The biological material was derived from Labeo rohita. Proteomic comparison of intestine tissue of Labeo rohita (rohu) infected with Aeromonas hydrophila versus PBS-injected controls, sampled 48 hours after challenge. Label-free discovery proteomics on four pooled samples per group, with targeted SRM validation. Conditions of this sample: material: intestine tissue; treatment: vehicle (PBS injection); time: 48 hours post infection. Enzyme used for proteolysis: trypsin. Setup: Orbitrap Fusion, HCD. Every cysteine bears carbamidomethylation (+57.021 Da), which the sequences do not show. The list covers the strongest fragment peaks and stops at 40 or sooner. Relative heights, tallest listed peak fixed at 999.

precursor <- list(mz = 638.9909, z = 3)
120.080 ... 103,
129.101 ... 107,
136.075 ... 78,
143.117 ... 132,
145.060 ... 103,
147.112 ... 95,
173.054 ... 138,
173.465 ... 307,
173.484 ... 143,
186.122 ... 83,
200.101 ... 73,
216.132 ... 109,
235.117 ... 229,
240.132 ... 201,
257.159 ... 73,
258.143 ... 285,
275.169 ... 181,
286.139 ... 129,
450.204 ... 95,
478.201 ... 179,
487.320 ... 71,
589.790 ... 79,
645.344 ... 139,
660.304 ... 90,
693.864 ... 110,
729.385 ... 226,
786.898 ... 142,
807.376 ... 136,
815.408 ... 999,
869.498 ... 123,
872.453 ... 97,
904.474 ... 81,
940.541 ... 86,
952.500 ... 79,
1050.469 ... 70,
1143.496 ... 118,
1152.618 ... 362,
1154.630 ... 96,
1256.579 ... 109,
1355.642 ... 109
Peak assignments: [(129.10, "y1-18"), (145.06, "a2"), (147.11, "y1"), (173.05, "b2"), (235.12, "internal PH"), (257.16, "y2-18"), (258.14, "a3"), (275.17, "y2"), (286.14, "b3"), (487.32, "y4"), (645.34, "y12(2+)"), (693.86, "y13(2+)"), (729.39, "y14(2+)"), (786.90, "y15(2+)"), (815.41, "y16(2+)"), (869.50, "y8"), (940.54, "y9"), (1143.50, "b12"), (1152.62, "y11")]
Best candidate: DGLGDAPHPDAPGLDLVQK - 99%
Theoretical neutral mass: 1913.9483 Da
Matched intensity: 60%
Bond coverage: 13 of 18
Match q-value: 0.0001
Neutral mass: 1913.951 Da